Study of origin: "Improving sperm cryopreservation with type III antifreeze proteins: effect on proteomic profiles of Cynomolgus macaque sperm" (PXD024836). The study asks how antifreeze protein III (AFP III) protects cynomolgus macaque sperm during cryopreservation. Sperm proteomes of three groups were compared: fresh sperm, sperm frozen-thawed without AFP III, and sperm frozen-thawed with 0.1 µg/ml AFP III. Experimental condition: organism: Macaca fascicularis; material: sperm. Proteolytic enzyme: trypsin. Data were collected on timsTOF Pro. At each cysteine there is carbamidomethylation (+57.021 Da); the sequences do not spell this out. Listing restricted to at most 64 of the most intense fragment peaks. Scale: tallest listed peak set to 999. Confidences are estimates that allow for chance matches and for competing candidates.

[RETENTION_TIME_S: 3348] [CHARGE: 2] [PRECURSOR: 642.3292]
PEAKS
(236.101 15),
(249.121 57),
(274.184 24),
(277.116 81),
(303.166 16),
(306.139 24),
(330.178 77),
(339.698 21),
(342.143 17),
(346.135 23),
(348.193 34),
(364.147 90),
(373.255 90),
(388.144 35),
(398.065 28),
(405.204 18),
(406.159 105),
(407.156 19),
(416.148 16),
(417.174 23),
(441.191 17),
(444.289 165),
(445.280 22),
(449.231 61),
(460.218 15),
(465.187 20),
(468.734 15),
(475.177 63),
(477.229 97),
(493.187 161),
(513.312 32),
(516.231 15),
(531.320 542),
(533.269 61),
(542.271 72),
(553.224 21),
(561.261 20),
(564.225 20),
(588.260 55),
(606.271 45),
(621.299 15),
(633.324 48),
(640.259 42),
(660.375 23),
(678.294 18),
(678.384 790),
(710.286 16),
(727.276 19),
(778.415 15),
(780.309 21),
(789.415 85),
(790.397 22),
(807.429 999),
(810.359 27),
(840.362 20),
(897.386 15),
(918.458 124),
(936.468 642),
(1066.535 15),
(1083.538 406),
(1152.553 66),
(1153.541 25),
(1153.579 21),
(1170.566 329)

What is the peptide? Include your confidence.
* ISFEEFSAVVR | 99%

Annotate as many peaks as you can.
249.121: int(FE-CO); 274.184: y2; 277.116: int(FE); 306.139: int(FSA); 330.178: b3-H2O; 339.698: y6 2+; 346.135: int(SFE-H2O); 348.193: b3; 364.147: int(SFE); 373.255: y3; 388.144: int(FEE-H2O); 406.159: int(FEE); 444.289: y4; 468.734: y8 2+; 477.229: b4; 493.187: int(SFEE); 513.312: y5-H2O; 531.320: y5; 533.269: y9-H2O 2+; 542.271: y9 2+; 553.224: int(FEEF); 588.260: b5-H2O; 606.271: b5; 633.324: parent-H2O 2+; 660.375: y6-H2O; 678.384: y6; 789.415: y7-H2O; 790.397: y7-NH3; 807.429: y7; 840.362: b7; 918.458: y8-H2O; 936.468: y8; 1083.538: y9; 1152.553: y10-H2O; 1153.541: y10-NH3; 1170.566: y10

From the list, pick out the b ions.
b3, b4, b5 and b7.